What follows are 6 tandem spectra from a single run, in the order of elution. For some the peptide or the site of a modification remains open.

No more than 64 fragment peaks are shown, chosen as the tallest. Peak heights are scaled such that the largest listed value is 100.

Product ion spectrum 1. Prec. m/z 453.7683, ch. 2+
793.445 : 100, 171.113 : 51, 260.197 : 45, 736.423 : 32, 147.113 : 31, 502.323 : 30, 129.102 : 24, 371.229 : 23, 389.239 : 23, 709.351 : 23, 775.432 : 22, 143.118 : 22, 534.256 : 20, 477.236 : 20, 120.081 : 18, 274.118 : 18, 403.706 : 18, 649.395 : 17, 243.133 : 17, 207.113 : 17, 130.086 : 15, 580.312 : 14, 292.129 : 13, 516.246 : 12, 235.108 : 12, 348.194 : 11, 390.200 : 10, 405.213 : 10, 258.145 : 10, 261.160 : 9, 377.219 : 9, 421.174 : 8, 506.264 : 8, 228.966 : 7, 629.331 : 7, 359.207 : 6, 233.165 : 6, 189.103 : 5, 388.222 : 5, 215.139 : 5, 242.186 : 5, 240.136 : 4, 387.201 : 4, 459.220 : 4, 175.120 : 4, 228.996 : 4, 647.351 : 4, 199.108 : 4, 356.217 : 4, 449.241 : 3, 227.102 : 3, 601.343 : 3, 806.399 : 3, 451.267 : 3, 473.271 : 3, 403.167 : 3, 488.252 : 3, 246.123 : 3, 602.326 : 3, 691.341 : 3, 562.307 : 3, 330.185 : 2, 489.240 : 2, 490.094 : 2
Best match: unassigned

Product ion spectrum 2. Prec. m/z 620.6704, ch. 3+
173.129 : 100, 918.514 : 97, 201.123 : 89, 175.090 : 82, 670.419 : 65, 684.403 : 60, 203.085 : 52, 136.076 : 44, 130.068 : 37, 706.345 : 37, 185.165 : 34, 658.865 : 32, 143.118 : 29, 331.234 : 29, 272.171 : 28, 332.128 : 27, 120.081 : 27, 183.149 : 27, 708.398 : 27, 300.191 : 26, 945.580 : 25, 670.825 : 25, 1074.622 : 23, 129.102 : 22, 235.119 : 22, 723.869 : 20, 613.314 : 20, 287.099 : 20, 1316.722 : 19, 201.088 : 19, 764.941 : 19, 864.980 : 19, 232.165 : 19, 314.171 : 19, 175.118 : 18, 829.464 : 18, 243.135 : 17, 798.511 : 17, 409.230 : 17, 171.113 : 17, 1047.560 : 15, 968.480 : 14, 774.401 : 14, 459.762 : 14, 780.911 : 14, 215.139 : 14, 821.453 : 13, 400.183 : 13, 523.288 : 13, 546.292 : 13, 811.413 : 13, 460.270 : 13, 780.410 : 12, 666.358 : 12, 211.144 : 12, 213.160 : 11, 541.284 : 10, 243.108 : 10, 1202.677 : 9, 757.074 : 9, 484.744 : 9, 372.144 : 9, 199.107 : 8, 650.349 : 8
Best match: MAELVNQEFKPLEVK[Methyl]A
Posterior probability: 90%
Molecular formula: C84H138N20O25S; Mass error: +1.7 ppm; Cleavages seen: 12 of 15
Explained peaks:
173.129 : 100 "unassigned", 918.514 : 97 "unassigned", 201.123 : 89 "unassigned", 175.090 : 82 "a2", 670.419 : 65 "y6", 684.403 : 60 "unassigned", 203.085 : 52 "b2", 136.076 : 44 "unassigned", 130.068 : 37 "unassigned", 706.345 : 37 "unassigned", 185.165 : 34 "unassigned", 658.865 : 32 "y11++", 143.118 : 29 "unassigned", 331.234 : 29 "y3", 272.171 : 28 "unassigned", 332.128 : 27 "b3", 120.081 : 27 "imm(F)", 183.149 : 27 "unassigned", 708.398 : 27 "y12++", 300.191 : 26 "unassigned", 945.580 : 25 "y8", 670.825 : 25 "unassigned", 1074.622 : 23 "y9", 129.102 : 22 "unassigned", 235.119 : 22 "unassigned", 723.869 : 20 "unassigned", 613.314 : 20 "unassigned", 287.099 : 20 "unassigned", 1316.722 : 19 "y11", 201.088 : 19 "unassigned", 764.941 : 19 "y13++", 864.980 : 19 "y15++", 232.165 : 19 "y2", 314.171 : 19 "int(AEL)", 175.118 : 18 "unassigned", 829.464 : 18 "y14++", 243.135 : 17 "unassigned", 798.511 : 17 "y7", 409.230 : 17 "unassigned", 171.113 : 17 "unassigned", 1047.560 : 15 "unassigned", 968.480 : 14 "unassigned", 774.401 : 14 "unassigned", 459.762 : 14 "unassigned", 780.911 : 14 "unassigned", 215.139 : 14 "y2-NH3", 821.453 : 13 "unassigned", 400.183 : 13 "unassigned", 523.288 : 13 "unassigned", 546.292 : 13 "unassigned", 811.413 : 13 "unassigned", 460.270 : 13 "unassigned", 780.410 : 12 "unassigned", 666.358 : 12 "unassigned", 211.144 : 12 "unassigned", 213.160 : 11 "unassigned", 541.284 : 10 "unassigned", 243.108 : 10 "unassigned", 1202.677 : 9 "y10", 757.074 : 9 "unassigned", 484.744 : 9 "unassigned", 372.144 : 9 "unassigned", 199.107 : 8 "unassigned", 650.349 : 8 "y11-NH3++"

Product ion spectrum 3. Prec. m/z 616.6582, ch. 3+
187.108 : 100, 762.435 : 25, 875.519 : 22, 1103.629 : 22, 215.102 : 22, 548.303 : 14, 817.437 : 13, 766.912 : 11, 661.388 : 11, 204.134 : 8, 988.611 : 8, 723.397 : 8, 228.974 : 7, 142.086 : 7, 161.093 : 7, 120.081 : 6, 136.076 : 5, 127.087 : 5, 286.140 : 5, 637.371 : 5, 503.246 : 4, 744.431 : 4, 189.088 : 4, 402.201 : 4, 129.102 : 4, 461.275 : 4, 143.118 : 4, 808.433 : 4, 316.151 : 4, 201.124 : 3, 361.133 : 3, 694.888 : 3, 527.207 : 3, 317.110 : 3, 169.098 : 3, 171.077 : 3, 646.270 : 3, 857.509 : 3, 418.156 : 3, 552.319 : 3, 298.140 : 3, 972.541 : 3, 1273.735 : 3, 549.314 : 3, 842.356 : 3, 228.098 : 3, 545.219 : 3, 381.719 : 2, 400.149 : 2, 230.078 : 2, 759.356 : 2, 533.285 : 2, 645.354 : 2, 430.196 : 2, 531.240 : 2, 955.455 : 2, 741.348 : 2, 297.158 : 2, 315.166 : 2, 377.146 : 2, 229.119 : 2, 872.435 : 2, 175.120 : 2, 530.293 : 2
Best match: DVTSGDGIDILTISKD[Methyl]GK
Posterior probability: 60%
Not ruled out: DVTSGDGIDILTISK[Methyl]DGK - 25%
Explained peaks for the leading candidate:
187.108 : 100 "a2", 762.435 : 25 "y7", 875.519 : 22 "y8", 1103.629 : 22 "y10", 215.102 : 22 "b2", 548.303 : 14 "y5", 817.437 : 13 "y16++", 766.912 : 11 "y15++", 661.388 : 11 "y6", 204.134 : 8 "y2", 988.611 : 8 "y9", 723.397 : 8 "y14++", 228.974 : 7 "unassigned", 142.086 : 7 "unassigned", 161.093 : 7 "int(TS-CO)", 120.081 : 6 "unassigned", 136.076 : 5 "unassigned", 127.087 : 5 "unassigned", 286.140 : 5 "int(DGI)", 637.371 : 5 "y12++", 503.246 : 4 "unassigned", 744.431 : 4 "y7-H2O", 189.088 : 4 "int(TS)", 402.201 : 4 "int(SKD[Methyl]G)", 129.102 : 4 "y1-H2O", 461.275 : 4 "y4", 143.118 : 4 "unassigned", 808.433 : 4 "y16-H2O++", 316.151 : 4 "b3", 201.124 : 3 "int(VT)", 361.133 : 3 "int(TSGD)", 694.888 : 3 "y13++", 527.207 : 3 "unassigned", 317.110 : 3 "int(SGDG)", 169.098 : 3 "unassigned", 171.077 : 3 "int(TS-H2O)", 646.270 : 3 "unassigned", 857.509 : 3 "y8-H2O", 418.156 : 3 "unassigned", 552.319 : 3 "y10++", 298.140 : 3 "b3-H2O", 972.541 : 3 "unassigned", 1273.735 : 3 "y12", 549.314 : 3 "unassigned", 842.356 : 3 "b9-H2O", 228.098 : 3 "unassigned", 545.219 : 3 "unassigned", 381.719 : 2 "y7++", 400.149 : 2 "unassigned", 230.078 : 2 "int(GDG)", 759.356 : 2 "unassigned", 533.285 : 2 "unassigned", 645.354 : 2 "unassigned", 430.196 : 2 "unassigned", 531.240 : 2 "unassigned", 955.455 : 2 "unassigned", 741.348 : 2 "unassigned", 297.158 : 2 "unassigned", 315.166 : 2 "y3-H2O", 377.146 : 2 "unassigned", 229.119 : 2 "int(ID)", 872.435 : 2 "unassigned", 175.120 : 2 "unassigned", 530.293 : 2 "y5-H2O"

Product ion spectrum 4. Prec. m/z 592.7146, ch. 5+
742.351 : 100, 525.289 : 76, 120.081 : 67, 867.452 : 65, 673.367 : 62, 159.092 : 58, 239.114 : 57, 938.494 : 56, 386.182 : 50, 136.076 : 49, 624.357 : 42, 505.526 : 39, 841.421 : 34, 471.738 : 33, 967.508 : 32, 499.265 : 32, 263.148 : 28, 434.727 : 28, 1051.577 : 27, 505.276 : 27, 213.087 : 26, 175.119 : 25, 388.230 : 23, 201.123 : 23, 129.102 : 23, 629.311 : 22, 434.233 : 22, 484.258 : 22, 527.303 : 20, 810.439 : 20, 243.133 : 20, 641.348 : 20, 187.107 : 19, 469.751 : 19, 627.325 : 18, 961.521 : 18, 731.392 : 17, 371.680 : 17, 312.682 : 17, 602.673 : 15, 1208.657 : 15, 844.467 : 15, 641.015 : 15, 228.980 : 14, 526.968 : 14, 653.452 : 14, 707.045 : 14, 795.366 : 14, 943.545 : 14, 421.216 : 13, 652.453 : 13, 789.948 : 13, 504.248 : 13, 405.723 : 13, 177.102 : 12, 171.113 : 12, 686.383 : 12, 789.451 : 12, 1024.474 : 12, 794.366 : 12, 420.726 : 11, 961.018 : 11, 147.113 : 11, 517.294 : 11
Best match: THFIQDVTPDLDGK[Methyl]EVVLAGWVHNVR
Posterior probability: 60%
Not ruled out: THFIQDVTPDLDGKE[Methyl]VVLAGWVHNVR - 20%
Explained peaks for the leading candidate:
742.351 : 100 "b6", 525.289 : 76 "y4", 120.081 : 67 "imm(F)", 867.452 : 65 "y7", 673.367 : 62 "y18+++", 159.092 : 58 "imm(W)", 239.114 : 57 "b2", 938.494 : 56 "y8", 386.182 : 50 "b3", 136.076 : 49 "unassigned", 624.357 : 42 "y5", 505.526 : 39 "unassigned", 841.421 : 34 "b7", 471.738 : 33 "b8++", 967.508 : 32 "unassigned", 499.265 : 32 "b4", 263.148 : 28 "y4++", 434.727 : 28 "unassigned", 1051.577 : 27 "y9", 505.276 : 27 "unassigned", 213.087 : 26 "int(PD)", 175.119 : 25 "y1", 388.230 : 23 "y3", 201.123 : 23 "int(VT)", 129.102 : 23 "unassigned", 629.311 : 22 "unassigned", 434.233 : 22 "y7++", 484.258 : 22 "unassigned", 527.303 : 20 "unassigned", 810.439 : 20 "y6", 243.133 : 20 "unassigned", 641.348 : 20 "y17+++ isotope", 187.107 : 19 "unassigned", 469.751 : 19 "y8++", 627.325 : 18 "b5", 961.521 : 18 "y17++ isotope", 731.392 : 17 "unassigned", 371.680 : 17 "b6++", 312.682 : 17 "y5++", 602.673 : 15 "y16+++", 1208.657 : 15 "unassigned", 844.467 : 15 "unassigned", 641.015 : 15 "y17+++", 228.980 : 14 "unassigned", 526.968 : 14 "unassigned", 653.452 : 14 "unassigned", 707.045 : 14 "y19+++", 795.366 : 14 "unassigned", 943.545 : 14 "unassigned", 421.216 : 13 "b7++", 652.453 : 13 "unassigned", 789.948 : 13 "y14++ isotope", 504.248 : 13 "int(FIQD)", 405.723 : 13 "y6++", 177.102 : 12 "unassigned", 171.113 : 12 "unassigned", 686.383 : 12 "unassigned", 789.451 : 12 "y14++", 1024.474 : 12 "unassigned", 794.366 : 12 "unassigned", 420.726 : 11 "unassigned", 961.018 : 11 "y17++", 147.113 : 11 "unassigned", 517.294 : 11 "unassigned"

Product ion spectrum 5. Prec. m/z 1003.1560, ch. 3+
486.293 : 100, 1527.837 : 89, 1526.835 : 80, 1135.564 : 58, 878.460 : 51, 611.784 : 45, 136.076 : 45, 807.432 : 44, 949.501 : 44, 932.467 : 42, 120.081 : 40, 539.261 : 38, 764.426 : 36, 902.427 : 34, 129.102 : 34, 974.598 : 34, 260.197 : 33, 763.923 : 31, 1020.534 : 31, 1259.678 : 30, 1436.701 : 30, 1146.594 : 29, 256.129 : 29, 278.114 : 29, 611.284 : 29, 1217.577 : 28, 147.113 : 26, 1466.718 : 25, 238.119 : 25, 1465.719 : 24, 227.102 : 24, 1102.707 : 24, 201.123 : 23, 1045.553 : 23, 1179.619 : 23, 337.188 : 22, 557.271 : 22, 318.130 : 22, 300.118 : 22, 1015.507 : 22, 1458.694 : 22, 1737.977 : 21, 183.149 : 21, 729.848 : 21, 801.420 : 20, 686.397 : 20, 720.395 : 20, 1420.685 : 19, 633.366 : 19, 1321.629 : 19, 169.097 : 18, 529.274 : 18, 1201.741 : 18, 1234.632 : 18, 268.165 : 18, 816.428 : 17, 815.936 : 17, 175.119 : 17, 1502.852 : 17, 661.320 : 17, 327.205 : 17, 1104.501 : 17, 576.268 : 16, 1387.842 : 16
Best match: GPTVWPLDKDAFDITDVDAAASSFPEIK at M+2
Posterior probability: 90%
Molecular formula: C137H205N31O45; Cleavages seen: 12 of 27
Explained peaks:
486.293 : 100 "y4", 1527.837 : 89 "unassigned", 1526.835 : 80 "unassigned", 1135.564 : 58 "y11", 878.460 : 51 "y8", 611.784 : 45 "unassigned", 136.076 : 45 "unassigned", 807.432 : 44 "y7", 949.501 : 44 "y9", 932.467 : 42 "y9-NH3", 120.081 : 40 "imm(F)", 539.261 : 38 "unassigned", 764.426 : 36 "unassigned", 902.427 : 34 "unassigned", 129.102 : 34 "y1-H2O", 974.598 : 34 "unassigned", 260.197 : 33 "y2", 763.923 : 31 "unassigned", 1020.534 : 31 "y10", 1259.678 : 30 "unassigned", 1436.701 : 30 "unassigned", 1146.594 : 29 "unassigned", 256.129 : 29 "b3", 278.114 : 29 "unassigned", 611.284 : 29 "unassigned", 1217.577 : 28 "unassigned", 147.113 : 26 "y1", 1466.718 : 25 "unassigned", 238.119 : 25 "b3-H2O", 1465.719 : 24 "y27-H2O++", 227.102 : 24 "unassigned", 1102.707 : 24 "unassigned", 201.123 : 23 "unassigned", 1045.553 : 23 "unassigned", 1179.619 : 23 "unassigned", 337.188 : 22 "b4-H2O", 557.271 : 22 "unassigned", 318.130 : 22 "unassigned", 300.118 : 22 "unassigned", 1015.507 : 22 "unassigned", 1458.694 : 22 "unassigned", 1737.977 : 21 "unassigned", 183.149 : 21 "unassigned", 729.848 : 21 "unassigned", 801.420 : 20 "unassigned", 686.397 : 20 "unassigned", 720.395 : 20 "y6", 1420.685 : 19 "unassigned", 633.366 : 19 "y5", 1321.629 : 19 "unassigned", 169.097 : 18 "unassigned", 529.274 : 18 "unassigned", 1201.741 : 18 "unassigned", 1234.632 : 18 "y12", 268.165 : 18 "unassigned", 816.428 : 17 "unassigned", 815.936 : 17 "unassigned", 175.119 : 17 "unassigned", 1502.852 : 17 "unassigned", 661.320 : 17 "unassigned", 327.205 : 17 "unassigned", 1104.501 : 17 "unassigned", 576.268 : 16 "unassigned", 1387.842 : 16 "unassigned"

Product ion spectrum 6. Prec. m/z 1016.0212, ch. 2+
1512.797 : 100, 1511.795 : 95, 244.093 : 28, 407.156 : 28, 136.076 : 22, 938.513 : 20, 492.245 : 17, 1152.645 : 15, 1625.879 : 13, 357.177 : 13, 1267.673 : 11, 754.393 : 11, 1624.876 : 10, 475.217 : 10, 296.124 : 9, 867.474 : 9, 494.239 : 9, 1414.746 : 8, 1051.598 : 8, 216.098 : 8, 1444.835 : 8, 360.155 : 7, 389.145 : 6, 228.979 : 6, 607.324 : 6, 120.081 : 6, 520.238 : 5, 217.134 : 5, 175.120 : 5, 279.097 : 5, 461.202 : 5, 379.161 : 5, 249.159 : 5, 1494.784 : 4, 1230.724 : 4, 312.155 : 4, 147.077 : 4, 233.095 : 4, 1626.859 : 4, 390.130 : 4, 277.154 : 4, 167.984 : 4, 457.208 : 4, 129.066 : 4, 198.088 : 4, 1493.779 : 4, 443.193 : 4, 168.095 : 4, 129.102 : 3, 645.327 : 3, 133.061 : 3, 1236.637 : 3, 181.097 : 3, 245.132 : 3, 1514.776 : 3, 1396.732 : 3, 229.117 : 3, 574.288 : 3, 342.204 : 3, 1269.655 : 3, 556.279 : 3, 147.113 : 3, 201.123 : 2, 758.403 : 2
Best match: YN[Deamidated]QLPFDTIALFISMTR
Posterior probability: 95%
Molecular formula: C94H143N21O27S; Mass error: +4.7 ppm; Cleavages seen: 13 of 16
Explained peaks:
1512.797 : 100 "y13 isotope", 1511.795 : 95 "y13", 244.093 : 28 "int(N[Deamidated]Q)", 407.156 : 28 "b3", 136.076 : 22 "imm(Y)", 938.513 : 20 "y8", 492.245 : 17 "a4", 1152.645 : 15 "y10", 1625.879 : 13 "y14 isotope", 357.177 : 13 "int(N[Deamidated]QL)", 1267.673 : 11 "y11", 754.393 : 11 "y6", 1624.876 : 10 "y14", 475.217 : 10 "unassigned", 296.124 : 9 "unassigned", 867.474 : 9 "y7", 494.239 : 9 "y4", 1414.746 : 8 "y12", 1051.598 : 8 "y9", 216.098 : 8 "int(N[Deamidated]Q-CO)", 1444.835 : 8 "unassigned", 360.155 : 7 "int(PFD)", 389.145 : 6 "b3-H2O", 228.979 : 6 "unassigned", 607.324 : 6 "y5", 120.081 : 6 "imm(F)", 520.238 : 5 "b4", 217.134 : 5 "unassigned", 175.120 : 5 "y1", 279.097 : 5 "b2", 461.202 : 5 "int(PFDT)", 379.161 : 5 "a3", 249.159 : 5 "unassigned", 1494.784 : 4 "y13-H2O isotope", 1230.724 : 4 "unassigned", 312.155 : 4 "unassigned", 147.077 : 4 "unassigned", 233.095 : 4 "int(MT)", 1626.859 : 4 "unassigned", 390.130 : 4 "b3-NH3", 277.154 : 4 "unassigned", 167.984 : 4 "unassigned", 457.208 : 4 "unassigned", 129.066 : 4 "unassigned", 198.088 : 4 "unassigned", 1493.779 : 4 "y13-H2O", 443.193 : 4 "unassigned", 168.095 : 4 "unassigned", 129.102 : 3 "unassigned", 645.327 : 3 "int(PFDTIA)", 133.061 : 3 "unassigned", 1236.637 : 3 "unassigned", 181.097 : 3 "unassigned", 245.132 : 3 "unassigned", 1514.776 : 3 "unassigned", 1396.732 : 3 "y12-H2O", 229.117 : 3 "unassigned", 574.288 : 3 "int(PFDTI)", 342.204 : 3 "unassigned", 1269.655 : 3 "unassigned", 556.279 : 3 "unassigned", 147.113 : 3 "unassigned", 201.123 : 2 "int(IS)", 758.403 : 2 "unassigned"

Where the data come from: Recorded for this sample: organism: Metallosphaera javensis and Candidatus Micrarchaeota ARM-1; material: whole cells; treatment: co-culture with symbiont ARM-1. Peptides were produced with trypsin as the protease. Instrument and fragmentation method: Orbitrap Exploris 480, HCD.